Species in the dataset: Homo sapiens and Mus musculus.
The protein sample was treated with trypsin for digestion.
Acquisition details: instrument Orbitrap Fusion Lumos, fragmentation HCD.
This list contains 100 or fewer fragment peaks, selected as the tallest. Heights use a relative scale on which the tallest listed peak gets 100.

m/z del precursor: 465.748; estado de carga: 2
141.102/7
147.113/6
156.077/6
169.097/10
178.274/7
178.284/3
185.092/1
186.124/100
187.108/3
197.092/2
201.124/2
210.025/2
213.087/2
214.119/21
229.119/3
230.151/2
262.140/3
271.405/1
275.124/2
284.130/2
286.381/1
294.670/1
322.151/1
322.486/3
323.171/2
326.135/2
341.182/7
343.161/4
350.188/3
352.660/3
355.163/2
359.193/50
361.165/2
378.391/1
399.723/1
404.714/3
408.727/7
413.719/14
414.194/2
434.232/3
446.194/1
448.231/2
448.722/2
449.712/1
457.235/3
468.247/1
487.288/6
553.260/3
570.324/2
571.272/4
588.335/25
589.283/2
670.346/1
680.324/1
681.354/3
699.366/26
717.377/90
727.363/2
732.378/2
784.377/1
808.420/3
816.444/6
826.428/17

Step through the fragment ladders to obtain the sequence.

With a charge of 2+, the precursor at m/z 465.748 amounts to 929.481 Da as a neutral molecule.

Beginning at water plus a proton (19.018), read the y ions from the C-terminus:
y1 147.113: +128.095 = K
y2 262.140: +115.027 = D
y3 359.193: +97.053 = P
y4 487.288: +128.095 = K
y5 588.335: +101.047 = T
y6 717.377: +129.042 = E
y7 816.444: +99.067 = V
How far from the last y ion to MH+? 114.04 = N

With a proton (1.007) as the starting point, the b ladder from the N-terminus reads:
b2 214.119: +213.112 = a gap that may be G + R, or N + V (this step gives no order)
b3 343.161: +129.042 = E
b(n) 784.377: +441.216 = a gap, not read here
From the end of the b ladder to the whole peptide (MH+, less water): 128.10 = K

Match = NVETKPDK, mass (calc.) = 929.482 Da.

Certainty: 0.99
Peak identities: y1 147.11, internal PD-CO 185.09, a2 186.12, b2-NH3 197.09, internal VE-CO 201.12, internal PD 213.09, b2 214.12, internal VE 229.12, internal TK 230.15, y2 262.14, y5++ 294.67, b3-NH3 326.14, y3-H2O 341.18, b3 343.16, y6-H2O++ 350.19, y3 359.19, y7-H2O++ 399.72, y7++ 408.73, precursor-NH3++ 457.24, y4 487.29, y5-H2O 570.32, y5 588.34, y6-H2O 699.37, y6 717.38, b7 784.38, y7 816.44